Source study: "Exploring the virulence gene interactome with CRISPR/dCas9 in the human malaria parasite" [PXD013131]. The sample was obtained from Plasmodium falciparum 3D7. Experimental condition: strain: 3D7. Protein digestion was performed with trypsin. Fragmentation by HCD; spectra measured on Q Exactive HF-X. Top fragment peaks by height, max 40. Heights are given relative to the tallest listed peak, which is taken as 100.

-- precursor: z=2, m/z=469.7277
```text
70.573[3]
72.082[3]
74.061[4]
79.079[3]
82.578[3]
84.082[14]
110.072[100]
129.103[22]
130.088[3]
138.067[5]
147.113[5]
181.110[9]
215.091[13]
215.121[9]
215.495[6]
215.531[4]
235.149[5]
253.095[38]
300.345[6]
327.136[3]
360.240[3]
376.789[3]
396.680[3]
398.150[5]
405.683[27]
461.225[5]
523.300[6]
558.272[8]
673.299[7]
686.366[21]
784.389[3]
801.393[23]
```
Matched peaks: 147.113 = y1 +K | 360.240 = y3 +GR | 523.300 = y4 +Y | 686.366 = y5 +Y | 801.393 = y6 +D | 253.095 = b2 +HD | 396.680 = b6^2 | 129.103 = y1-H2O | 130.088 = y1-NH3 | 398.150 = b3-H2O | 327.136 = int YY | 84.082 = Imm-K-NH3 | 110.072 = Imm-H
Peptide call: HDYYGRK
Est. probability: 99%
PTMs: none
Molecular formula: C42H59N13O12
Monoisotopic mass: 937.4406 Da
Error: +0.2 ppm
Matched intensity: 66%
Cleavages seen: 5 of 6
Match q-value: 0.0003
Residues the ladder does not order: G5-R6